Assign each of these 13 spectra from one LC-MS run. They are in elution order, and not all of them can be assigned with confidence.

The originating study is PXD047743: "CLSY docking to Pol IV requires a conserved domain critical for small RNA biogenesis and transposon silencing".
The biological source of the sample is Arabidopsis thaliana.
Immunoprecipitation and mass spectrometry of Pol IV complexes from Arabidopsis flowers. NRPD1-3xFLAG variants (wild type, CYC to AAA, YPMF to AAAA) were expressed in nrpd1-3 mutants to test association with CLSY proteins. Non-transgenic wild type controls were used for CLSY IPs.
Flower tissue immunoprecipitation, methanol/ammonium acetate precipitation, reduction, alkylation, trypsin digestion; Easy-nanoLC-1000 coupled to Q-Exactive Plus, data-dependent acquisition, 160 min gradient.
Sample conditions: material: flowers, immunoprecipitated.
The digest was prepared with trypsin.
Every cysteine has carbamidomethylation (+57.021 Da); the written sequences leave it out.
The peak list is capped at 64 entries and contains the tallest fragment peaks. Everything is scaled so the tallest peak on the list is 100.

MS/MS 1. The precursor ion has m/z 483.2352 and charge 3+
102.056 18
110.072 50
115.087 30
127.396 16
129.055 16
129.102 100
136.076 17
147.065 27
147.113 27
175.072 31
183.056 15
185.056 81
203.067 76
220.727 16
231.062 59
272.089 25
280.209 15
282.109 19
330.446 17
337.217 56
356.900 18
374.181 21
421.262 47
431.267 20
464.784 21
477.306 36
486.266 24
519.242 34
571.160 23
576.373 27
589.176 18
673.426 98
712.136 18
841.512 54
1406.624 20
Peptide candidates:
  DDSSDSPAPVTTKK, probability 99%
Mods: none; Monoisotopic mass: 1446.6838 Da; Explained intensity: 53%
Fragment assignments:
102.056 18 ?
110.072 50 ?
115.087 30 ?
127.396 16 ?
129.055 16 ?
129.102 100 y(1)-H2O
136.076 17 ?
147.065 27 ?
147.113 27 y(1)
175.072 31 int. SS
183.056 15 ?
185.056 81 ?
203.067 76 a(2)
220.727 16 ?
231.062 59 b(2)
272.089 25 ?
280.209 15 ?
282.109 19 ?
330.446 17 ?
337.217 56 y(6)^2
356.900 18 ?
374.181 21 ?
421.262 47 y(8)^2
431.267 20 ?
464.784 21 ?
477.306 36 y(4)
486.266 24 ?
519.242 34 ?
571.160 23 ?
576.373 27 y(5)
589.176 18 b(6)-H2O
673.426 98 y(6)
712.136 18 ?
841.512 54 y(8)
1406.624 20 ?

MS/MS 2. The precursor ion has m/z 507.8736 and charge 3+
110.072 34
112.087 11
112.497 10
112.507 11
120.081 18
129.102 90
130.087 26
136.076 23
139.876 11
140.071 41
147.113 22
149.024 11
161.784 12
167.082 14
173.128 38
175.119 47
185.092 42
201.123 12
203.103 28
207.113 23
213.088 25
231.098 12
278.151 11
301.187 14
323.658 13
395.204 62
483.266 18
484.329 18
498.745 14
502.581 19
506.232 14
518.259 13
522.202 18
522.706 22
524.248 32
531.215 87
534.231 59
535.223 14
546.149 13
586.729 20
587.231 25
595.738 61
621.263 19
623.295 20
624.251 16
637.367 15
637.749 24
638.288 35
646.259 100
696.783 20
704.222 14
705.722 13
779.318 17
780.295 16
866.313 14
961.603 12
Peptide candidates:
  ETTENESANEGYR plus a sodium ion in place of a proton (+21.982 Da), site not determined, probability 90%
Fragment assignments:
110.072 34 ?
112.087 11 Imm-R-NH3
112.497 10 ?
112.507 11 ?
120.081 18 ?
129.102 90 ?
130.087 26 ?
136.076 23 Imm-Y
139.876 11 ?
140.071 41 ?
147.113 22 ?
149.024 11 ?
161.784 12 ?
167.082 14 ?
173.128 38 ?
175.119 47 y(1)
185.092 42 ?
201.123 12 ?
203.103 28 a(2)
207.113 23 ?
213.088 25 b(2)-H2O
231.098 12 b(2)
278.151 11 ?
301.187 14 ?
323.658 13 ?
395.204 62 y(3)
483.266 18 ?
484.329 18 ?
498.745 14 ?
502.581 19 ?
506.232 14 y(4)-H2O
518.259 13 ?
522.202 18 y(9)-H2O^2
522.706 22 y(9)-NH3^2
524.248 32 y(4)
531.215 87 y(9)^2
534.231 59 ?
535.223 14 ?
546.149 13 ?
586.729 20 y(10)-H2O^2
587.231 25 y(10)-NH3^2
595.738 61 y(10)^2
621.263 19 y(5)-NH3
623.295 20 ?
624.251 16 ?
637.367 15 ?
637.749 24 y(11)-NH3^2
638.288 35 y(5)
646.259 100 y(11)^2
696.783 20 y(12)^2
704.222 14 ?
705.722 13 ?
779.318 17 ?
780.295 16 ?
866.313 14 b(8)-H2O
961.603 12 ?

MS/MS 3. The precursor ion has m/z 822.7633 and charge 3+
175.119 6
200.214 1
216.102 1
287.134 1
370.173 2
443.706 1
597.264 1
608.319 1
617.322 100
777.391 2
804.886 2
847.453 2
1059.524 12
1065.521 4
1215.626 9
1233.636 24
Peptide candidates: unknown

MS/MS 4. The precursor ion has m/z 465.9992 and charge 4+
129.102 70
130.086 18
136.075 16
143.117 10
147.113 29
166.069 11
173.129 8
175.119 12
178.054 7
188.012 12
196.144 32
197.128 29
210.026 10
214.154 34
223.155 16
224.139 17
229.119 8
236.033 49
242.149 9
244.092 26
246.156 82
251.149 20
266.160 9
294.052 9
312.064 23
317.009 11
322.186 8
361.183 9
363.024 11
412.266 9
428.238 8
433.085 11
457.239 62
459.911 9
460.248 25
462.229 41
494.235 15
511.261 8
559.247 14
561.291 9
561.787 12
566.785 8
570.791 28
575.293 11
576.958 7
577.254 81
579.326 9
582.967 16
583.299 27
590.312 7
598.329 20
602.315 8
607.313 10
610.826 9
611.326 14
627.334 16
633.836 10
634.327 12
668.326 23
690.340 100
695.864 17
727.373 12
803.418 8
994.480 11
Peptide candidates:
  IGDALHIGGGNKEGEHKK with an M+1 precursor, probability 99%
Mods: none; Monoisotopic mass: 1858.9650 Da; Explained intensity: 23%
Fragment assignments:
129.102 70 y(1)-H2O
130.086 18 y(1)-NH3
136.075 16 ?
143.117 10 a(2)
147.113 29 y(1)
166.069 11 ?
173.129 8 ?
175.119 12 ?
178.054 7 ?
188.012 12 ?
196.144 32 ?
197.128 29 ?
210.026 10 ?
214.154 34 ?
223.155 16 ?
224.139 17 ?
229.119 8 ?
236.033 49 ?
242.149 9 ?
244.092 26 ?
246.156 82 ?
251.149 20 ?
266.160 9 ?
294.052 9 ?
312.064 23 ?
317.009 11 ?
322.186 8 ?
361.183 9 ?
363.024 11 ?
412.266 9 y(3)
428.238 8 y(7)^2
433.085 11 ?
457.239 62 ?
459.911 9 ?
460.248 25 ?
462.229 41 ?
494.235 15 ?
511.261 8 ?
559.247 14 ?
561.291 9 ?
561.787 12 y(11)-H2O^2
566.785 8 ?
570.791 28 y(11)^2
575.293 11 ?
576.958 7 ?
577.254 81 ?
579.326 9 ?
582.967 16 y(17)^3
583.299 27 y(17)^3+i
590.312 7 ?
598.329 20 y(5)
602.315 8 ?
607.313 10 ?
610.826 9 ?
611.326 14 ?
627.334 16 y(12)^2
633.836 10 ?
634.327 12 ?
668.326 23 ?
690.340 100 ?
695.864 17 y(13)^2
727.373 12 y(6)
803.418 8 ?
994.480 11 ?

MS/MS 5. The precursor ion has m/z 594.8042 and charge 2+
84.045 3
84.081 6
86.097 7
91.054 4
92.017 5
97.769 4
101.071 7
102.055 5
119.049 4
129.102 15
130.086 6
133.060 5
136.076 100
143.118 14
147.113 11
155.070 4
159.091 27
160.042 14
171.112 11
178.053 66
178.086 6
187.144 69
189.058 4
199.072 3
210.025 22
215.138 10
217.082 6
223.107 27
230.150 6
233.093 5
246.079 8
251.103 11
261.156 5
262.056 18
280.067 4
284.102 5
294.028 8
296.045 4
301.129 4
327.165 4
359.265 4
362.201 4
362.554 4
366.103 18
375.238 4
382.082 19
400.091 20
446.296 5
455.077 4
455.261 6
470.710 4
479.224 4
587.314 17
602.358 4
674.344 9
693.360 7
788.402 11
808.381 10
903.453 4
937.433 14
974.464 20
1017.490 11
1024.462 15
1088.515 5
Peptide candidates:
  TIWNSPQTKN, probability 90%
Mods: none; Monoisotopic mass: 1187.5935 Da; Explained intensity: 26%
Fragment assignments:
84.045 3 Imm-Q-NH3
84.081 6 Imm-K-NH3
86.097 7 Imm-L/I
91.054 4 ?
92.017 5 ?
97.769 4 ?
101.071 7 Imm-Q
102.055 5 ?
119.049 4 ?
129.102 15 ?
130.086 6 ?
133.060 5 y(1)
136.076 100 ?
143.118 14 ?
147.113 11 ?
155.070 4 ?
159.091 27 Imm-W
160.042 14 ?
171.112 11 ?
178.053 66 ?
178.086 6 ?
187.144 69 a(2)
189.058 4 ?
199.072 3 ?
210.025 22 ?
215.138 10 b(2)
217.082 6 ?
223.107 27 ?
230.150 6 ?
233.093 5 ?
246.079 8 ?
251.103 11 ?
261.156 5 y(2)
262.056 18 ?
280.067 4 ?
284.102 5 ?
294.028 8 ?
296.045 4 ?
301.129 4 ?
327.165 4 int. PQT
359.265 4 ?
362.201 4 y(3)
362.554 4 ?
366.103 18 ?
375.238 4 ?
382.082 19 ?
400.091 20 ?
446.296 5 ?
455.077 4 ?
455.261 6 int. PQTK
470.710 4 ?
479.224 4 y(8)-NH3^2
587.314 17 y(5)
602.358 4 ?
674.344 9 y(6)
693.360 7 ?
788.402 11 ?
808.381 10 ?
903.453 4 ?
937.433 14 ?
974.464 20 y(8)
1017.490 11 ?
1024.462 15 ?
1088.515 5 ?

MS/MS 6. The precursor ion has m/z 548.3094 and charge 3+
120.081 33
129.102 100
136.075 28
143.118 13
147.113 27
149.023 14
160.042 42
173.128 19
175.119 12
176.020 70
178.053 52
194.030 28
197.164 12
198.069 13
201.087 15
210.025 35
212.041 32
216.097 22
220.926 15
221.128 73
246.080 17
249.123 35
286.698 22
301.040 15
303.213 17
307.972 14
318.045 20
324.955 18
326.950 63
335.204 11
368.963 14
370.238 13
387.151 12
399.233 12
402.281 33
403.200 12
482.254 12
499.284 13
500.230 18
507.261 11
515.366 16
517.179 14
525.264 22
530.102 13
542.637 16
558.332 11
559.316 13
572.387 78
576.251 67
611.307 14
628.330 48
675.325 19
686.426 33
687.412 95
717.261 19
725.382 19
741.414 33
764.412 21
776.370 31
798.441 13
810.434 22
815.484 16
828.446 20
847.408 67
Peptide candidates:
  KLQEELSQN(deam)GIVRK, probability 90%
Mods: deamidation on N9; Monoisotopic mass: 1641.9050 Da; Explained intensity: 36%
Fragment assignments:
120.081 33 ?
129.102 100 y(1)-H2O
136.075 28 ?
143.118 13 ?
147.113 27 y(1)
149.023 14 ?
160.042 42 ?
173.128 19 ?
175.119 12 ?
176.020 70 ?
178.053 52 ?
194.030 28 ?
197.164 12 ?
198.069 13 ?
201.087 15 ?
210.025 35 ?
212.041 32 ?
216.097 22 ?
220.926 15 ?
221.128 73 ?
246.080 17 ?
249.123 35 ?
286.698 22 y(5)^2
301.040 15 ?
303.213 17 y(2)
307.972 14 ?
318.045 20 ?
324.955 18 ?
326.950 63 ?
335.204 11 ?
368.963 14 ?
370.238 13 b(3)
387.151 12 int. QEE
399.233 12 ?
402.281 33 y(3)
403.200 12 ?
482.254 12 b(4)-NH3
499.284 13 b(4)
500.230 18 int. LQEE
507.261 11 ?
515.366 16 y(4)
517.179 14 ?
525.264 22 ?
530.102 13 ?
542.637 16 parent-NH3^3
558.332 11 ?
559.316 13 ?
572.387 78 y(5)
576.251 67 ?
611.307 14 b(5)-NH3
628.330 48 b(5)
675.325 19 ?
686.426 33 ?
687.412 95 y(6)
717.261 19 ?
725.382 19 ?
741.414 33 b(6)
764.412 21 ?
776.370 31 ?
798.441 13 y(7)-NH3
810.434 22 b(7)-H2O
815.484 16 y(7)
828.446 20 b(7)
847.408 67 ?

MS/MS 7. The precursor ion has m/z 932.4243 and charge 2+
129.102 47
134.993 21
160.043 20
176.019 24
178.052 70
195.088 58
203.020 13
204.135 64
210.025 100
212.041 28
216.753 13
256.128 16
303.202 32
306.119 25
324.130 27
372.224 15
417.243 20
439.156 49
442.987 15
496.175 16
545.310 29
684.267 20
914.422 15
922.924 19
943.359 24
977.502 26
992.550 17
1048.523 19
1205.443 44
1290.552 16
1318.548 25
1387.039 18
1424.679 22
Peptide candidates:
  HGEN(deam)GSTMAGFDIQNVGK with an M+1 precursor, probability 90%
Mods: deamidation on N4; Monoisotopic mass: 1861.8265 Da; Explained intensity: 58%
Fragment assignments:
129.102 47 y(1)-H2O
134.993 21 ?
160.043 20 ?
176.019 24 ?
178.052 70 ?
195.088 58 b(2)
203.020 13 ?
204.135 64 y(2)
210.025 100 ?
212.041 28 ?
216.753 13 ?
256.128 16 ?
303.202 32 y(3)
306.119 25 b(3)-H2O
324.130 27 b(3)
372.224 15 ?
417.243 20 y(4)
439.156 49 b(4)
442.987 15 ?
496.175 16 b(5)
545.310 29 y(5)
684.267 20 b(7)
914.422 15 ?
922.924 19 parent-H2O^2
943.359 24 b(10)
977.502 26 y(9)
992.550 17 ?
1048.523 19 y(10)
1205.443 44 b(12)
1290.552 16 ?
1318.548 25 b(13)
1387.039 18 ?
1424.679 22 y(14)

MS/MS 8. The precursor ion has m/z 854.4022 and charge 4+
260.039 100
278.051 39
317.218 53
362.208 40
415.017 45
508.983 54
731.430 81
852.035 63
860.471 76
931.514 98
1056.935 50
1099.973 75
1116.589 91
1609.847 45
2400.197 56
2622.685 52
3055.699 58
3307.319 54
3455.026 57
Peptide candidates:
  KLGSSYLSGDDDNGDTKQDDSVANAEDSLVVAK with an M+1 precursor, probability 55%
  anything else, probability 45%
Fragment assignments:
260.039 100 ?
278.051 39 ?
317.218 53 y(3)
362.208 40 ?
415.017 45 ?
508.983 54 ?
731.430 81 y(7)
852.035 63 b(25)^3
860.471 76 y(8)
931.514 98 y(9)
1056.935 50 ?
1099.973 75 b(21)^2
1116.589 91 y(11)
1609.847 45 ?
2400.197 56 ?
2622.685 52 ?
3055.699 58 ?
3307.319 54 ?
3455.026 57 ?

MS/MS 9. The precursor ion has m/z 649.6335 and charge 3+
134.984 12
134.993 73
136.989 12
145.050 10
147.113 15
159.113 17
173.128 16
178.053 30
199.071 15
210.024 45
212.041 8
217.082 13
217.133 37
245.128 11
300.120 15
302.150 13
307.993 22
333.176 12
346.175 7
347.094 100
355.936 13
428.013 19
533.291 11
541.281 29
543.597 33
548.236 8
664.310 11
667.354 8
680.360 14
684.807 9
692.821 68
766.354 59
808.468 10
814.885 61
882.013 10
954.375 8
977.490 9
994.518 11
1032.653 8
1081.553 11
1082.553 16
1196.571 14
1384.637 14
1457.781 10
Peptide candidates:
  ESTPFGMDSGEKFSLGEK with an M+1 precursor, probability 99%
Mods: none; Monoisotopic mass: 1944.8775 Da; Explained intensity: 49%
Fragment assignments:
134.984 12 ?
134.993 73 ?
136.989 12 ?
145.050 10 ?
147.113 15 y(1)
159.113 17 ?
173.128 16 ?
178.053 30 ?
199.071 15 b(2)-H2O
210.024 45 ?
212.041 8 ?
217.082 13 b(2)
217.133 37 int. PF-CO
245.128 11 int. PF
300.120 15 b(3)-H2O
302.150 13 int. PFG
307.993 22 ?
333.176 12 y(3)
346.175 7 int. TPF
347.094 100 ?
355.936 13 ?
428.013 19 ?
533.291 11 y(5)
541.281 29 y(10)^2
543.597 33 ?
548.236 8 ?
664.310 11 y(12)^2
667.354 8 ?
680.360 14 y(6)
684.807 9 ?
692.821 68 y(13)^2
766.354 59 y(14)^2
808.468 10 ?
814.885 61 y(15)^2
882.013 10 ?
954.375 8 ?
977.490 9 y(9)-NH3
994.518 11 y(9)
1032.653 8 ?
1081.553 11 y(10)
1082.553 16 y(10)+i
1196.571 14 y(11)
1384.637 14 y(13)
1457.781 10 ?

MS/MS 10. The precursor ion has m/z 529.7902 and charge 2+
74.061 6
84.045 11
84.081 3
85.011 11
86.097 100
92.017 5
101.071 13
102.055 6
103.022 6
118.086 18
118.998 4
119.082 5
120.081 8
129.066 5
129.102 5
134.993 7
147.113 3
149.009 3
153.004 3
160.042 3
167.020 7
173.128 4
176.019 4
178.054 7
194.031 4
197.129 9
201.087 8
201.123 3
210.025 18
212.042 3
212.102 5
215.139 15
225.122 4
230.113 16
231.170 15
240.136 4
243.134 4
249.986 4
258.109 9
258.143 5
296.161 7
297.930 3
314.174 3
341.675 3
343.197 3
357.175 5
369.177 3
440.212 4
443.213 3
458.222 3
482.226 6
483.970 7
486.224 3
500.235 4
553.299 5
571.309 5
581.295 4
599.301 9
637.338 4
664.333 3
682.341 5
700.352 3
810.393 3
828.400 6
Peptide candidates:
  EIAEGVTQIV, probability 99%
Mods: none; Monoisotopic mass: 1057.5655 Da; Explained intensity: 64%
Fragment assignments:
74.061 6 Imm-T
84.045 11 Imm-E-H2O
84.081 3 ?
85.011 11 ?
86.097 100 Imm-L/I
92.017 5 ?
101.071 13 Imm-Q
102.055 6 a(1)
103.022 6 ?
118.086 18 y(1)
118.998 4 ?
119.082 5 ?
120.081 8 ?
129.066 5 ?
129.102 5 ?
134.993 7 ?
147.113 3 ?
149.009 3 ?
153.004 3 ?
160.042 3 ?
167.020 7 ?
173.128 4 int. VT-CO
176.019 4 ?
178.054 7 ?
194.031 4 ?
197.129 9 ?
201.087 8 int. AE
201.123 3 int. VT
210.025 18 ?
212.042 3 ?
212.102 5 int. TQ-H2O
215.139 15 a(2)
225.122 4 b(2)-H2O
230.113 16 int. TQ
231.170 15 y(2)
240.136 4 int. GVT-H2O
243.134 4 b(2)
249.986 4 ?
258.109 9 int. AEG
258.143 5 int. GVT
296.161 7 b(3)-H2O
297.930 3 ?
314.174 3 b(3)
341.675 3 ?
343.197 3 int. TQI
357.175 5 int. AEGV
369.177 3 ?
440.212 4 ?
443.213 3 b(4)
458.222 3 ?
482.226 6 b(5)-H2O
483.970 7 ?
486.224 3 ?
500.235 4 b(5)
553.299 5 ?
571.309 5 a(6)
581.295 4 b(6)-H2O
599.301 9 b(6)
637.338 4 ?
664.333 3 ?
682.341 5 b(7)-H2O
700.352 3 b(7)
810.393 3 b(8)-H2O
828.400 6 ?

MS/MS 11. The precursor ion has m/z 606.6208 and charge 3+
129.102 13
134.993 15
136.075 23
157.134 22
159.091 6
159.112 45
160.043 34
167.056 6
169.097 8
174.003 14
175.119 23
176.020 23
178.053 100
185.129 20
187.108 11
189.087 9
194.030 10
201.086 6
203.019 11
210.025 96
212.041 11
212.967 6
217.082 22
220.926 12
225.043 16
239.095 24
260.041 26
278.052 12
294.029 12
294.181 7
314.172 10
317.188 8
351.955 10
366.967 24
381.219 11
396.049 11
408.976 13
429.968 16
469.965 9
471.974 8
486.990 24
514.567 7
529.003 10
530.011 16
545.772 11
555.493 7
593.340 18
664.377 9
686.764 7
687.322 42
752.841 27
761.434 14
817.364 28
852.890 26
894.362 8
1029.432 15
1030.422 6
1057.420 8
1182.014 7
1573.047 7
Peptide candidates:
  LAEMPADSGYPAYLAAR and a sodium ion in place of a proton (+21.982 Da), position not fixed by the fragments, probability 90%
Fragment assignments:
129.102 13 ?
134.993 15 ?
136.075 23 Imm-Y
157.134 22 a(2)
159.091 6 ?
159.112 45 ?
160.043 34 ?
167.056 6 ?
169.097 8 ?
174.003 14 ?
175.119 23 y(1)
176.020 23 ?
178.053 100 ?
185.129 20 b(2)
187.108 11 ?
189.087 9 ?
194.030 10 ?
201.086 6 ?
203.019 11 ?
210.025 96 ?
212.041 11 ?
212.967 6 ?
217.082 22 ?
220.926 12 ?
225.043 16 ?
239.095 24 ?
260.041 26 ?
278.052 12 ?
294.029 12 ?
294.181 7 ?
314.172 10 b(3)
317.188 8 y(3)
351.955 10 ?
366.967 24 ?
381.219 11 y(7)^2
396.049 11 ?
408.976 13 ?
429.968 16 ?
469.965 9 ?
471.974 8 ?
486.990 24 ?
514.567 7 ?
529.003 10 ?
530.011 16 ?
545.772 11 ?
555.493 7 ?
593.340 18 y(5)
664.377 9 y(6)
686.764 7 ?
687.322 42 y(13)^2
752.841 27 y(14)^2
761.434 14 y(7)
817.364 28 y(15)^2
852.890 26 y(16)^2
894.362 8 b(9)
1029.432 15 a(10)
1030.422 6 ?
1057.420 8 b(10)
1182.014 7 ?
1573.047 7 ?

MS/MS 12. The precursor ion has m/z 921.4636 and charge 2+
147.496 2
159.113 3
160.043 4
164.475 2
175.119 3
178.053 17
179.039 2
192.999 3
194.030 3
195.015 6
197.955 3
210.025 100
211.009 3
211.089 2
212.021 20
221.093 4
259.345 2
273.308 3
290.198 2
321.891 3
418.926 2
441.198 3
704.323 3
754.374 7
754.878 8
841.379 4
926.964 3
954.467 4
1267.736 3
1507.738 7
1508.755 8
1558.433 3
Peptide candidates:
  GYIPVEDILHGEEVDR with an M+1 precursor, probability 90%
Mods: none; Monoisotopic mass: 1839.9003 Da; Explained intensity: 20%
Fragment assignments:
147.496 2 ?
159.113 3 ?
160.043 4 ?
164.475 2 ?
175.119 3 y(1)
178.053 17 ?
179.039 2 ?
192.999 3 ?
194.030 3 ?
195.015 6 ?
197.955 3 ?
210.025 100 ?
211.009 3 ?
211.089 2 ?
212.021 20 ?
221.093 4 b(2)
259.345 2 ?
273.308 3 ?
290.198 2 ?
321.891 3 ?
418.926 2 ?
441.198 3 ?
704.323 3 y(6)
754.374 7 y(13)^2
754.878 8 y(13)^2+i
841.379 4 y(7)
926.964 3 ?
954.467 4 y(8)
1267.736 3 ?
1507.738 7 y(13)
1508.755 8 y(13)+i
1558.433 3 ?

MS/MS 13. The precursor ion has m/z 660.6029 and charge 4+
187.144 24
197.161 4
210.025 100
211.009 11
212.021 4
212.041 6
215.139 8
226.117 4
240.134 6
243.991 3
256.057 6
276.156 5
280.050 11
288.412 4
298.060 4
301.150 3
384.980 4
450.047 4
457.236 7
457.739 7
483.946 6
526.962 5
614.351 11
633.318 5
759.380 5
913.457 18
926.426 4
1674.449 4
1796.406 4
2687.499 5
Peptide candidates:
  TLEGLIAESKTEIPAATPSDPQLKE with an M+1 precursor, probability 60%
  anything else, probability 40%
Fragment assignments:
187.144 24 a(2)
197.161 4 ?
210.025 100 ?
211.009 11 ?
212.021 4 ?
212.041 6 ?
215.139 8 b(2)
226.117 4 ?
240.134 6 int. PAA
243.991 3 ?
256.057 6 ?
276.156 5 y(2)
280.050 11 ?
288.412 4 ?
298.060 4 ?
301.150 3 ?
384.980 4 ?
450.047 4 ?
457.236 7 y(8)^2
457.739 7 y(8)^2+i
483.946 6 ?
526.962 5 ?
614.351 11 y(5)
633.318 5 ?
759.380 5 ?
913.457 18 y(8)
926.426 4 ?
1674.449 4 ?
1796.406 4 ?
2687.499 5 ?